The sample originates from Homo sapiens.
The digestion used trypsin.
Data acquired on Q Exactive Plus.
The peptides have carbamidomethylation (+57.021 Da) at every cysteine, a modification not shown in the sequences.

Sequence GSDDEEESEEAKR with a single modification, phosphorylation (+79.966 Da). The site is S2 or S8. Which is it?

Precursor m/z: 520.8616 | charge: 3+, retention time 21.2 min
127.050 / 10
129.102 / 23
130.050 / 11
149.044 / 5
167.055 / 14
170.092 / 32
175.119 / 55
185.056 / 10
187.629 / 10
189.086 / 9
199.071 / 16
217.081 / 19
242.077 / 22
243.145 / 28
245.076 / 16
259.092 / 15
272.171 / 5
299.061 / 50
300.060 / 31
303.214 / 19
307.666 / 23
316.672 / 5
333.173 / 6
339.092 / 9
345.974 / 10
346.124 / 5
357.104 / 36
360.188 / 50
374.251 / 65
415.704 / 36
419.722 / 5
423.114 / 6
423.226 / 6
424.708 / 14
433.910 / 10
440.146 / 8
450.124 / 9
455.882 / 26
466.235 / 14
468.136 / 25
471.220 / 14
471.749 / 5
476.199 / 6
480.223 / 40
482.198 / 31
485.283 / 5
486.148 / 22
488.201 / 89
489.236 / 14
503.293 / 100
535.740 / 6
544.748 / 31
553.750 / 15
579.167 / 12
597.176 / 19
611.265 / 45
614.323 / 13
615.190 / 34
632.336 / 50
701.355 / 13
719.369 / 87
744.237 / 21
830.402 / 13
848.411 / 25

The ions y6^2 at 360.188, y10^2 at 611.265 and y6 at 719.369 fit S2 and not S8. The modification sits at S2, so the peptide is GS(+79.97)DDEEESEEAKR.

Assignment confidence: 99%
Explained peaks:
127.050 b2-98
175.119 y1
187.629 y3^2
189.086 internal ES-28
199.071 internal ES-18
217.081 internal ES
242.077 b3-98
243.145 y4-18^2
245.076 internal DE
259.092 internal EE
303.214 y2
307.666 y5-18^2
316.672 y5^2
346.124 internal EES
357.104 b4-98
360.188 y6^2
374.251 y3
415.704 y7-18^2
424.708 y7^2
480.223 y8-18^2
485.283 y4-18
486.148 b5-98
488.201 precursor-98^3
503.293 y4
544.748 y9-18^2
553.750 y9^2
611.265 y10^2
614.323 y5-18
615.190 b6-98
632.336 y5
701.355 y6-18
719.369 y6
744.237 b7-98
830.402 y7-18
848.411 y7